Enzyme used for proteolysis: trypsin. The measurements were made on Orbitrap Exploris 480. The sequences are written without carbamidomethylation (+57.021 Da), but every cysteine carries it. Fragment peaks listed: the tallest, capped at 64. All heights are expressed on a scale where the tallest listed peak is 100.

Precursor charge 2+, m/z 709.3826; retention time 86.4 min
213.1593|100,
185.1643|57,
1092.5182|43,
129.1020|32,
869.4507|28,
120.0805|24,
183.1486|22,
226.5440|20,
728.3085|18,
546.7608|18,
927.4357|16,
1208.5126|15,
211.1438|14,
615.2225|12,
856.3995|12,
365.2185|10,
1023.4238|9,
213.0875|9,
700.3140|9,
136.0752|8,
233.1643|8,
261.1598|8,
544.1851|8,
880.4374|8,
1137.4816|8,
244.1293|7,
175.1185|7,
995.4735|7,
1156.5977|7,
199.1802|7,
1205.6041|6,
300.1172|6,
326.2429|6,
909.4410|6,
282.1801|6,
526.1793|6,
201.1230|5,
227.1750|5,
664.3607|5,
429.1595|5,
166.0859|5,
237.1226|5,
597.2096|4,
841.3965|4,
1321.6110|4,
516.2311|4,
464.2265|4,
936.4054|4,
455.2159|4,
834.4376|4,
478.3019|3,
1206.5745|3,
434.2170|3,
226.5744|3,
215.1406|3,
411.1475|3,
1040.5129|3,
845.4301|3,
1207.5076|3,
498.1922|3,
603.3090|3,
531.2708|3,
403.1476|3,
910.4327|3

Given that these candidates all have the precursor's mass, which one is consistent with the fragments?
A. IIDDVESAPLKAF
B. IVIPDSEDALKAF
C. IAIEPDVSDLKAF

Option B. Counting the matched b and y ions gives 5 for A, 13 for B and 4 for C.

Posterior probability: 0.99
Interpreted peaks: F immonium at 120.0805, y1 at 166.0859, internal IP-CO at 183.1486, a2 at 185.1643, internal IP at 211.1438, internal PD at 213.0875, b2 at 213.1593, y2 at 237.1226, internal PDS at 300.1172, b3 at 326.2429, y3 at 365.2185, internal SEDA at 403.1476, internal PDSE at 429.1595, y4 at 478.3019, internal PDSED at 544.1851, y10^2 at 546.7608, y11^2 at 603.3090, internal PDSEDA at 615.2225, y6 at 664.3607, y8 at 880.4374, y9 at 995.4735, y10 at 1092.5182, y11 at 1205.6041